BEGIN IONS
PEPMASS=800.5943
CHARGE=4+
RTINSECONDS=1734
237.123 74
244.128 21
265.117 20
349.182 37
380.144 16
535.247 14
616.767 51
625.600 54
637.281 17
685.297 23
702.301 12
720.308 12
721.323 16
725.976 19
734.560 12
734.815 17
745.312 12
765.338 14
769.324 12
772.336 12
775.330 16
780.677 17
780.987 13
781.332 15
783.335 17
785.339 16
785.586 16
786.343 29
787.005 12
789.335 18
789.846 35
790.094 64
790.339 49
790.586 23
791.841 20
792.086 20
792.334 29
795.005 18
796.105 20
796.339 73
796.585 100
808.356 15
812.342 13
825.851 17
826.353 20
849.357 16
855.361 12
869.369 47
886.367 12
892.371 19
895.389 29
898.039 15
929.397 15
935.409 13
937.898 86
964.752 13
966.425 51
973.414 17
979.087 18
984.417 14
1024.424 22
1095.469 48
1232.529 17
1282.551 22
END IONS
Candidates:
#1 TYDKEQSGDGSR(cit)HSGSHHHEASSWADSSR (likely, 80%)
#2 TYDKEQSGDGSRHSGSHHHEASSWADSSR picked at isotope +1 (long shot, 5%)
From protein: Filaggrin (FLG, P20930)
Position in protein: 2193-2221
Neutral mass: 3198.348 Da
Fragment annotation, assuming the first: 237.123 a2 | 244.128 internal-DK | 265.117 b2 | 349.182 y3 | 380.144 b3 | 535.247 y5 | 616.767 y11++ | 625.600 y17+++ | 637.281 b5 | 685.297 y12++ | 702.301 b19+++ | 721.323 y6 | 725.976 y20+++ | 734.560 y27++++ | 734.815 y27++++ isotope | 745.312 b20+++ | 765.338 b6 | 775.330 b14++ | 783.335 y22+++ | 790.339 y7-H2O | 796.339 p-NH3++++ | 796.585 p-NH3++++ isotope | 808.356 y7 | 812.342 y23+++ | 825.851 y15++ | 826.353 y15++ isotope | 869.369 y16++ | 892.371 b8-NH3 | 895.389 y8 | 898.039 y25+++ | 937.898 y17++ | 966.425 y9 | 979.087 y27+++ | 984.417 b18++ | 1024.424 b9 | 1095.469 y10 | 1232.529 y11

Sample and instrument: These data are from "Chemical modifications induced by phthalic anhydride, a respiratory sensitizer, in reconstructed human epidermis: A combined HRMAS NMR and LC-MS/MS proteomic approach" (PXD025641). Sample from Homo sapiens. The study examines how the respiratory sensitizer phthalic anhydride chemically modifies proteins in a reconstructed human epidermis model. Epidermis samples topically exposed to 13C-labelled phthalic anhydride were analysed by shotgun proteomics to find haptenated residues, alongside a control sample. Sample details: material: reconstructed human epidermis. Peptides were produced with trypsin as the protease. MS used: Q Exactive HF.